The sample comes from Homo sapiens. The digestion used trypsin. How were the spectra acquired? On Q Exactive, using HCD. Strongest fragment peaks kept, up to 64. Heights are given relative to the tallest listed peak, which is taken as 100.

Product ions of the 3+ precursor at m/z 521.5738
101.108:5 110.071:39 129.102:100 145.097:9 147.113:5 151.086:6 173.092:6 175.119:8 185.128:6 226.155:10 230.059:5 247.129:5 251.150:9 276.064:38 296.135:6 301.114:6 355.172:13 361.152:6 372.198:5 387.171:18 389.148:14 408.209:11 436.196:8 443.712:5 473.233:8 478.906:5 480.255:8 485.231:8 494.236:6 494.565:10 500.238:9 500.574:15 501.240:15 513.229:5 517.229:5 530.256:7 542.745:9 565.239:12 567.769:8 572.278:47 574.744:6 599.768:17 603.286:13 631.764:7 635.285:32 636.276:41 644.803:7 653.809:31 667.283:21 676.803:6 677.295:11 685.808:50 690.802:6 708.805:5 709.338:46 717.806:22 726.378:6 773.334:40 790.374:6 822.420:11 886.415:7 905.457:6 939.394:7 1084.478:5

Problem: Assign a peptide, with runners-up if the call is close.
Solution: KTANDM[Oxidation]IHAENM[Oxidation]R (confidence 0.99)

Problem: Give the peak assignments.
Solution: 685.808 (y12-CH4SO^2), 572.278 (y5-CH4SO), 709.338 (y6-CH4SO), 636.276 (y5), 773.334 (y6), 110.071 (H immonium), 635.285 (y11-CH4SO^2), 717.806 (y12^2), 667.283 (y11^2), 387.171 (y6^2), 599.768 (y10-CH4SO^2), 501.240 (y4-CH4SO), 500.574 (precursor-CH4SO^3 13C), 355.172 (y6-CH4SO^2), 565.239 (y4), 677.295 (b6), 822.420 (y7-CH4SO), 500.238 (precursor-CH4SO^3), 542.745 (y9-CH4SO^2), 436.196 (y3), 485.231 (y8-CH4SO^2), 175.119 (y1), 886.415 (y7), 530.256 (b5), 631.764 (y10^2), 726.378 (b7-CH4SO), 790.374 (b7), 301.114 (int. AND), 574.744 (y9^2), 708.805 (y12-H2O^2), 513.229 (b5-NH3), 517.229 (y8^2), 372.198 (y3-CH4SO), 101.108 (a1), 1084.478 (y9-CH4SO), 443.712 (y7^2)